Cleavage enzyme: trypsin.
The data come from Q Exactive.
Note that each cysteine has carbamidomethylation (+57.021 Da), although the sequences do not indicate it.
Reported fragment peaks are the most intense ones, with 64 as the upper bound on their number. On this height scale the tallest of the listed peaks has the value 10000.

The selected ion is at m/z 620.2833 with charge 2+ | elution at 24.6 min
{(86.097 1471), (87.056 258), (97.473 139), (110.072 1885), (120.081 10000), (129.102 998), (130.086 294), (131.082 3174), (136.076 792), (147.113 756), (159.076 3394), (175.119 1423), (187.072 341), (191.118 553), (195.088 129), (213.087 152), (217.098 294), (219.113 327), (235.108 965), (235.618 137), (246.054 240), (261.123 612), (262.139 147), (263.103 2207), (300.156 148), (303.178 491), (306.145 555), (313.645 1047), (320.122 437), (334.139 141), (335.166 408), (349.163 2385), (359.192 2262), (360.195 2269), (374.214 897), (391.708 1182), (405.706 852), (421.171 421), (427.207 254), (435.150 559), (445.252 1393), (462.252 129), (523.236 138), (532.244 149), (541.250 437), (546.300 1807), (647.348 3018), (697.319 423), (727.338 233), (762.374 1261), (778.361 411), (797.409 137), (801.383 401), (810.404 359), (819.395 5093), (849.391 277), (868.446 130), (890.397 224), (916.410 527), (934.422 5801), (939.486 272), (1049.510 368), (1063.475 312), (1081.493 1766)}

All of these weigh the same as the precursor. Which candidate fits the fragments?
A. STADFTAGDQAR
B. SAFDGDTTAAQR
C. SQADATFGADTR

The answer is B. Ion matches (b and y): 2 for A, 14 for B and 1 for C.

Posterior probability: 0.99
Annotation: y1 +R = 175.119, y2 +Q = 303.178, y3 +A = 374.214, y4 +A = 445.252, y5 +T = 546.300, y6 +T = 647.348, y7 +D = 762.374, y8 +G = 819.395, y9 +D = 934.422, y10 +F = 1081.493, y10++ = 541.250, b2 +SA = 159.076, b3 +F = 306.145, b4 +D = 421.171, y8-H2O = 801.383, y9-H2O = 916.410, y10-H2O = 1063.475, y10-H2O++ = 532.244, a2 = 131.082, int(AF-CO) = 191.118, int(AF) = 219.113, int(FD-CO) = 235.108, int(FD) = 263.103, int(FDG) = 320.122, int(AFD) = 334.139, int(FDGD) = 435.150, imm. F = 120.081